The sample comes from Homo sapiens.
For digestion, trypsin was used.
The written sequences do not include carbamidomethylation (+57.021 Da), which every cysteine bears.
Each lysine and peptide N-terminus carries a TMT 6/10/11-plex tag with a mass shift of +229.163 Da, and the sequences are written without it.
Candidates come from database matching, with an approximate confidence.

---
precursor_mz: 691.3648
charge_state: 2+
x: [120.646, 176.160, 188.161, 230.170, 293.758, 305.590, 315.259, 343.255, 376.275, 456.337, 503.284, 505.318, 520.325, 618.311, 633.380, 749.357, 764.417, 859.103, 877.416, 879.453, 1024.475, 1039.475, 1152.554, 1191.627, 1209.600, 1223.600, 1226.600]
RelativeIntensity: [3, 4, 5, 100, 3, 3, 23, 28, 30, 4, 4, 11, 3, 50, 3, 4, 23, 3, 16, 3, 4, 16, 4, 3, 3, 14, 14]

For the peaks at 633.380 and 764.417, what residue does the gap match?
Delta = 131.037; match: methionine (M) (residue mass 131.040).

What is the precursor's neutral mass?
Mass (neutral) 1380.715 Da, computed as (m/z − 1.00728) × 2.

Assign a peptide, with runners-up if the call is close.
LCDMQEK [secure]

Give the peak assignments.
230.170: cleaved tag, 315.259: a1, 343.255: b1, 376.275: y1, 503.284: b2, 505.318: y2, 618.311: b3, 633.380: y3, 749.357: b4, 764.417: y4, 877.416: b5, 879.453: y5, 1039.475: y6

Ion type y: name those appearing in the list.
y1, y2, y3, y4, y5 and y6.

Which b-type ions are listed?
b1, b2, b3, b4 and b5.